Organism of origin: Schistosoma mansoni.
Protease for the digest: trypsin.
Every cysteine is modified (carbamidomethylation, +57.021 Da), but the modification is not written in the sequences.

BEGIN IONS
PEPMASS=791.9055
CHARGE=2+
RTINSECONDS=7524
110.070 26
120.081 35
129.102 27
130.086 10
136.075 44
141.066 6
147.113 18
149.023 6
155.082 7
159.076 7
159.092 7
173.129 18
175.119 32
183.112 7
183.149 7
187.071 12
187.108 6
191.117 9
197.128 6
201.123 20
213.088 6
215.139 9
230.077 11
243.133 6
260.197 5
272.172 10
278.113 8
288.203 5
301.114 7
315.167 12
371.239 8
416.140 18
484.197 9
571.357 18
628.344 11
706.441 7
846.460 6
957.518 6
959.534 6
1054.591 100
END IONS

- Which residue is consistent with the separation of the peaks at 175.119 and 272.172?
  For a gap of 97.053, the match is proline (P), with residue mass 97.053.

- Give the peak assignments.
  175.119 y1 +R | 272.172 y2 +P | 571.357 y5 +VSI | 1054.591 y10 | 187.071 b2 +GE | 301.114 b3 +N | 416.140 b4 +D | 159.076 a2

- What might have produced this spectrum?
  1) GENDIPGLTDVSIPR, probability 99%

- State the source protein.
  40S ribosomal protein S6 (G4LXT2), residues 117 to 131.